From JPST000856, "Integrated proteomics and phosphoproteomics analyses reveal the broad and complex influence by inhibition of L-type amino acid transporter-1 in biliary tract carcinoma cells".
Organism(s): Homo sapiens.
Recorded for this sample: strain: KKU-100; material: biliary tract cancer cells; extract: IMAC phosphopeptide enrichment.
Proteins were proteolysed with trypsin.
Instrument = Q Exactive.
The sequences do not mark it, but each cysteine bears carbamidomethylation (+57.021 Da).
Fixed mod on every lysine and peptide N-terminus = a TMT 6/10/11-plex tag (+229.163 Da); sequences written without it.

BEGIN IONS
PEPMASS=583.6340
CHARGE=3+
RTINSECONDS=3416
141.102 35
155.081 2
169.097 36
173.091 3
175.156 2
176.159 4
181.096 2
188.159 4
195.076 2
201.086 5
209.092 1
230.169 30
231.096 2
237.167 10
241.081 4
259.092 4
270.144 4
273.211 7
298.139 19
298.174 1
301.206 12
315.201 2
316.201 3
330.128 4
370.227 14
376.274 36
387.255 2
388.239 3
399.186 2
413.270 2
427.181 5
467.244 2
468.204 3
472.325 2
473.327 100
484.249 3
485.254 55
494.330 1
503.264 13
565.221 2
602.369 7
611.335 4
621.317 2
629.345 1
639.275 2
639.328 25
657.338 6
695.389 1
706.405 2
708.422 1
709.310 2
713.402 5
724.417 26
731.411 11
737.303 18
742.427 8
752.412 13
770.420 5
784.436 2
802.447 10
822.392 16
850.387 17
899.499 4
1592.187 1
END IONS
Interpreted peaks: 141.102 internal-PA-CO, 155.081 internal-PG, 169.097 internal-PA, 173.091 internal-AE-CO, 201.086 internal-AE, 230.169 cleaved tag, 231.096 internal-EE-CO, 237.167 y2^2, 241.081 internal-EE-H2O, 259.092 internal-EE, 273.211 a1, 298.139 internal-PAE, 301.206 b1, 330.128 internal-AEE, 370.227 b2-H3PO4, 376.274 y1, 427.181 internal-PAEE, 468.204 b2, 473.327 y2, 485.254 b3-H3PO4, 565.221 b3-H2O, 602.369 y3, 639.328 b5-H3PO4, 709.310 a5, 713.402 y4-H2O, 731.411 y4, 737.303 b5, 752.412 b6-H3PO4, 784.436 y5-H2O, 802.447 y5, 822.392 a6, 850.387 b6, 899.499 y6
Candidate sequences:
1. AS(ph)DPGLPAEEPK | near certain, 99%
Mods: phosphorylation on S2; Elemental formula: C68[13C]8H124N15[15N]2O27P; Theoretical neutral mass: 1747.8799 Da; Precursor error: +0.1 ppm; Matched intensity: 82%; Taxon: Homo sapiens; Precursor neutral mass: 1747.880 Da